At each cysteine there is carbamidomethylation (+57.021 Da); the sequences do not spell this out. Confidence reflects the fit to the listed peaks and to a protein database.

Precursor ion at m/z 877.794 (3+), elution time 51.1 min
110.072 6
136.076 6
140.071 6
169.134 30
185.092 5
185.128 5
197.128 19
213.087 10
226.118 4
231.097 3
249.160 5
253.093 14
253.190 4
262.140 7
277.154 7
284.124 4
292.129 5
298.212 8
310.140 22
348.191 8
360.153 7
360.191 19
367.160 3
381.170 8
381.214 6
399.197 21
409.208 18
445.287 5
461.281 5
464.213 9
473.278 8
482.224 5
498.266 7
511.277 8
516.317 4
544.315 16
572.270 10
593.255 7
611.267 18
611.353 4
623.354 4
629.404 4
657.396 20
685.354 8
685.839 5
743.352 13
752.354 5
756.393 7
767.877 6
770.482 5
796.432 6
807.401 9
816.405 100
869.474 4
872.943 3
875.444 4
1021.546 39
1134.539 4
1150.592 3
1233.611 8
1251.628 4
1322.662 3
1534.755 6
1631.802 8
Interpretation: ETPVYLALLPPDATEPQGQLVHDK
Confidence: 99%
Mods: none
Calculated mass: 2630.3592 Da
Backbone bonds with an ion: 13 of 23
Taxon: Homo sapiens
Precursor neutral mass: 2630.360 Da
Peaks accounted for: 110.072 H immonium, 136.076 Y immonium, 169.134 PV-CO internal, 185.128 LA internal, 197.128 PV internal, 213.087 b2-H2O, 226.118 PQ internal, 231.097 b2, 249.160 YL-CO internal, 253.093 HD internal, 262.140 y2, 277.154 YL internal, 284.124 PDA internal, 298.212 LAL internal, 310.140 b3-H2O, 348.191 YLA internal, 360.191 PVY internal, 399.197 y3, 409.208 b4-H2O, 473.278 PVYL internal, 482.224 PPDAT internal, 498.266 y4, 511.277 y9^2+, 544.315 PVYLA internal, 572.270 b5-H2O, 611.267 PPDATE internal, 611.353 y5, 623.354 PQGQLV internal, 657.396 PVYLAL internal, 685.354 b6-H2O, 756.393 b7-H2O, 767.877 y14^2+, 796.432 y7, 807.401 y15-H2O^2+, 816.405 y15^2+, 869.474 b8-H2O, 872.943 y16^2+, 1021.546 y9, 1150.592 y10, 1233.611 y11-H2O, 1251.628 y11, 1322.662 y12, 1534.755 y14, 1631.802 y15

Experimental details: Sample origin: Homo sapiens. The data were collected using HCD fragmentation.